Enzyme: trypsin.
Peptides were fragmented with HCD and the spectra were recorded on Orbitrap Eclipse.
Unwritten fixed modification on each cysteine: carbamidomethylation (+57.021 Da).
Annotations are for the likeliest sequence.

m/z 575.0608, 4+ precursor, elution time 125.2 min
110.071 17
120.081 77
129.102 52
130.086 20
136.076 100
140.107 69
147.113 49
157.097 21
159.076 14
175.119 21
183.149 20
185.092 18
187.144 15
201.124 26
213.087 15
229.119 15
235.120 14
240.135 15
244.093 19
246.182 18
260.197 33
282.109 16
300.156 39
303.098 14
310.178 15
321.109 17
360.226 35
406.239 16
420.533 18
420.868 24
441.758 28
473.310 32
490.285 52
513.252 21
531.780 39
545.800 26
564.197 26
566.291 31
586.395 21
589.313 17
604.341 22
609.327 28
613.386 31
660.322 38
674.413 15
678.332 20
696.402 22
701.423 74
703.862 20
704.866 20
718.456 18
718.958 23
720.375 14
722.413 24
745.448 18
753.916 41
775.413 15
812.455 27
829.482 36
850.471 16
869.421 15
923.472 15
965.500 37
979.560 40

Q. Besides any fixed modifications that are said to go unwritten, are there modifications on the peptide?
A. Yes. To be listed: propionylation on K8.

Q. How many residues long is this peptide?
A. The peptide is 19 residues long.

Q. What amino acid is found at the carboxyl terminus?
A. Lysine (K)

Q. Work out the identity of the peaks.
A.
147.113: y1
260.197: y2
674.413: y6
745.448: y7
441.758: y8++
979.560: y9
490.285: y9++
604.341: y11++
696.402: y12++
753.916: y13++
678.332: b5
129.102: y1-H2O
130.086: y1-NH3
545.800: y10-H2O++
240.135: b2-H2O
513.252: b4-H2O
660.322: b5-H2O
110.071: H immonium
120.081: F immonium

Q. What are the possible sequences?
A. EKLCFLDK[+56.0262]VEPHATIAEIK (prob. 0.90)

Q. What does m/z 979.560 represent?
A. What appears at m/z 979.560 is y9, namely the last 9 residues (PHATIAEIK), charge 1+.